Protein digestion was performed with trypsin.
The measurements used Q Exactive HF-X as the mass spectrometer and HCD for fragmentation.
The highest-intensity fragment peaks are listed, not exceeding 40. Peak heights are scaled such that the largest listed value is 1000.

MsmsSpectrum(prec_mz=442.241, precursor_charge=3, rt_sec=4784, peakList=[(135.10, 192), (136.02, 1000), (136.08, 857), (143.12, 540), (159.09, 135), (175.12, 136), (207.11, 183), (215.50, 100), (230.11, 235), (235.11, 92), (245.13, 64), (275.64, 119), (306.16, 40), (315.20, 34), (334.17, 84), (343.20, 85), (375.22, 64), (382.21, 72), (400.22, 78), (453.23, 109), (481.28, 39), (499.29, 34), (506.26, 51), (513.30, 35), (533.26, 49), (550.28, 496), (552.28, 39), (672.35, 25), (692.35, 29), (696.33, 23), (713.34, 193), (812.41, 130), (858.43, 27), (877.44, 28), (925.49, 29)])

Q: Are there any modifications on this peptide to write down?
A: No, none.

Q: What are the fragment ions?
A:
y1+ +R 175.12
y2+ +M 306.16
y3+ +F 453.23
y4+ +P 550.28
y4++ 275.64
y5+ +Y 713.34
y6+ +V 812.41
y7+ +L 925.49
b5+ 400.22
b6+ +L 513.30
y4-NH3+ 533.26
b5-H2O+ 382.21
a2+ 143.12
SAA internal 230.11
PF internal 245.13
ISAA internal 343.20
imm. Y 136.08

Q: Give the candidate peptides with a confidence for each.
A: GISAALVYPFMR (confidence 99%)